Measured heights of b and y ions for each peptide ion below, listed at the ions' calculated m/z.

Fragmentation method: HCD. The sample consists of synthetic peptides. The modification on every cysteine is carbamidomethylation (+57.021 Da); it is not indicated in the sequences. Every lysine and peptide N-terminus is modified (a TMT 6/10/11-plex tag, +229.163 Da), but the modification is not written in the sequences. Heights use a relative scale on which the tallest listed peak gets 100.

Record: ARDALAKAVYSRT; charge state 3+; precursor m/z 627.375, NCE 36
120.066 9 y1
276.167 5 y2
286.671 36 b3++
301.207 9 b1
322.190 5 b4++
363.199 9 y3
414.250 5 b6++
457.308 18 b2
526.262 9 y4
527.316 14 y7++
562.835 9 y8++
572.335 59 b3
592.879 36 b7++
619.377 9 y9++
625.330 9 y5
654.896 100 y10++
677.932 32 b9++
696.367 14 y6
712.409 32 y11++
756.457 9 b5
759.464 23 b10++
790.460 9 y12++
802.980 45 b11++
827.494 14 b6

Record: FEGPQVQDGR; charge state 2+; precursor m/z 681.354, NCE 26
175.119 3 y1
232.140 100 y2
347.167 6 y3
377.239 8 b1
475.226 2 y4
506.281 20 b2
563.303 6 b3
574.294 1 y5
660.355 2 b4
788.414 8 b5
799.406 3 y7
856.427 21 y8
887.482 8 b6
985.470 9 y9
1015.541 10 b7
1130.568 89 b8
1187.589 6 b9

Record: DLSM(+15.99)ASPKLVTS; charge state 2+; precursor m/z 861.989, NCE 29
345.197 73 b1
458.281 45 b2
545.313 36 b3
652.868 27 b8++
692.349 9 b4
709.410 73 b9++
758.944 100 b10++
763.386 9 b5
809.468 55 b11++
850.418 18 b6
873.561 55 y6
960.593 27 y7
1031.630 18 y8

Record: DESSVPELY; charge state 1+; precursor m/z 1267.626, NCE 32
295.165 2 y2
345.197 8 b1
474.240 12 b2
521.261 6 y4
561.272 17 b3
648.304 100 b4
747.372 89 b5
844.425 3 b6
973.468 25 b7
1086.552 13 b8

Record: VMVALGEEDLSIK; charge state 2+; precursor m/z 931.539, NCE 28
329.239 81 b1
376.276 91 y1
460.279 63 b2
489.360 31 y2
559.348 100 b3
576.392 35 y3
630.385 87 b4
689.476 97 y4
743.469 91 b5
800.490 22 b6
804.503 24 y5
929.533 29 b7
933.545 31 y6
1058.575 20 b8
1062.588 17 y7
1119.609 89 y8
1173.602 67 b9
1232.694 47 y9
1286.686 18 b10
1303.731 70 y10
1373.718 17 b11
1402.799 27 y11
1486.802 13 b12
1533.840 35 y12

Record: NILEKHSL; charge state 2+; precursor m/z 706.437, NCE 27
110.071 2 imm H
344.213 27 b1
356.193 13 y3
457.297 29 b2
528.845 21 b5++
570.381 17 b3
597.374 100 b6++
640.890 83 b7++
699.424 33 b4
713.451 30 y4
842.493 14 y5
955.577 23 y6
1056.682 7 b5
1068.661 10 y7

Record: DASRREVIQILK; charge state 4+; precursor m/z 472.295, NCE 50
272.494 18 b5+++
315.509 43 b6+++
330.187 7 b4++
345.197 54 b1
348.531 12 b7+++
376.276 100 y1
386.226 7 b8+++
408.238 20 b5++
416.234 9 b2
428.912 8 b9+++
472.759 12 b6++
489.360 62 y2
503.266 4 b3
522.293 11 b7++
578.835 12 b8++
602.444 7 y3
642.865 4 b9++
659.367 3 b4
730.502 1 y4

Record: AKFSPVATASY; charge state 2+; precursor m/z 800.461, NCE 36
182.081 13 y1
269.113 19 y2
301.207 4 b1
340.150 2 y3
495.313 7 b5++
544.847 95 b6++
580.366 100 b7++
630.889 60 b8++
658.465 11 b2
666.408 19 b9++
709.924 8 b10++
805.534 12 b3
892.566 21 b4
989.618 1 b5
1088.687 14 b6
1159.724 13 b7
1260.772 4 b8

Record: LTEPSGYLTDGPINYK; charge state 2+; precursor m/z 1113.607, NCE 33
343.254 32 b1
376.276 28 y1
444.302 24 b2
539.339 21 y2
573.345 80 b3
653.382 30 y3
670.397 4 b4
757.429 8 b5
766.466 2 y4
814.451 8 b6
827.438 6 y13++
863.519 12 y5
920.540 100 y6
977.514 15 b7
1035.567 13 y7
1090.598 14 b8
1136.615 16 y8
1191.646 7 b9
1249.699 8 y9
1306.673 50 b10
1363.694 7 b11
1412.762 2 y10
1469.784 4 y11
1556.816 2 y12
1573.831 3 b13
1653.869 13 y13
1687.874 2 b14
1883.959 2 y15